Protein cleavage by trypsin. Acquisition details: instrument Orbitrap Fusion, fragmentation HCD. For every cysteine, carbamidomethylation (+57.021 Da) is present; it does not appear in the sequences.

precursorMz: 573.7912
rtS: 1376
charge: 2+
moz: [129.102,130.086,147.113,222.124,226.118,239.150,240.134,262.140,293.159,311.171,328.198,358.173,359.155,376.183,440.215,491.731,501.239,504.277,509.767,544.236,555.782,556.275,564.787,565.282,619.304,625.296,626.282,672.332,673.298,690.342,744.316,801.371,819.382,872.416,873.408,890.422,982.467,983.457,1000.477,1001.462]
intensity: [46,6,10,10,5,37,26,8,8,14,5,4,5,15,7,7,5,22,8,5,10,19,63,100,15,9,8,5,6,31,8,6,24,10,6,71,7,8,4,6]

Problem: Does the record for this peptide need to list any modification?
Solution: Nope.

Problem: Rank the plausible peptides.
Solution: QKAEADKNDK (99%)

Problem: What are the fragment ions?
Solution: {"147.11": "y1", "262.14": "y2", "376.18": "y3", "504.28": "y4", "619.30": "y5", "690.34": "y6", "819.38": "y7", "890.42": "y8", "509.77": "y9++", "328.20": "b3", "1000.48": "b9", "129.10": "y1-H2O", "130.09": "y1-NH3", "358.17": "y3-H2O", "359.16": "y3-NH3", "672.33": "y6-H2O", "801.37": "y7-H2O", "872.42": "y8-H2O", "239.15": "b2-H2O", "240.13": "b2-NH3", "311.17": "b3-NH3", "440.22": "b4-NH3", "625.30": "b6-H2O", "626.28": "b6-NH3", "982.47": "b9-H2O", "491.73": "b9-H2O++", "564.79": "precursor-H2O++", "565.28": "precursor-NH3++"}

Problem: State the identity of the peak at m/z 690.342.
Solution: It is y6 at m/z 690.342: the last 6 residues (ADKNDK), charge 1+.